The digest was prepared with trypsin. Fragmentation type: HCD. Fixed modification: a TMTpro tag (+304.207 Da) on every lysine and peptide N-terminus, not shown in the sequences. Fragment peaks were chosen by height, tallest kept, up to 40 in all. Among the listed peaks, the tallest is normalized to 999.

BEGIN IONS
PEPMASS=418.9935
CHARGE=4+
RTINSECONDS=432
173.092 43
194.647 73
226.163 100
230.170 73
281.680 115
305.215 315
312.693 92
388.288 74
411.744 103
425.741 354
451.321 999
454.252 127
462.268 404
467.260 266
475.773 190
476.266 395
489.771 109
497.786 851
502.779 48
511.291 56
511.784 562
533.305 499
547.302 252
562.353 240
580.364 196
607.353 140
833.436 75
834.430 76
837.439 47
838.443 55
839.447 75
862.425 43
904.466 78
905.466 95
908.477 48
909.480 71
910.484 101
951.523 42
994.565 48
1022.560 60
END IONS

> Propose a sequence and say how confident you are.
YRPETAAEK, 0.99

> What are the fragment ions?
173.092: TA internal, 226.163: y1 2+, 281.680: y2-H2O 2+, 305.215: tag ion, 312.693: b2 2+, 425.741: b4 2+, 451.321: y1, 467.260: b5-H2O 2+, 476.266: b5 2+, 502.779: b6-H2O 2+, 511.784: b6 2+, 547.302: b7 2+, 562.353: y2-H2O, 580.364: y2, 607.353: b2-NH3, 951.523: b5, 994.565: a6, 1022.560: b6

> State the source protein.
Large ribosomal subunit protein eL8A (RPL8A, P17076), residues 97 to 105 (shared; other genes: 1).

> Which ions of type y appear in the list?
y1 and y2.

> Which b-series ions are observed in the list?
b2, b4, b5, b6 and b7.

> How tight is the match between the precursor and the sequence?
The deviation from the calculated m/z of 418.9933 is +0.5 ppm.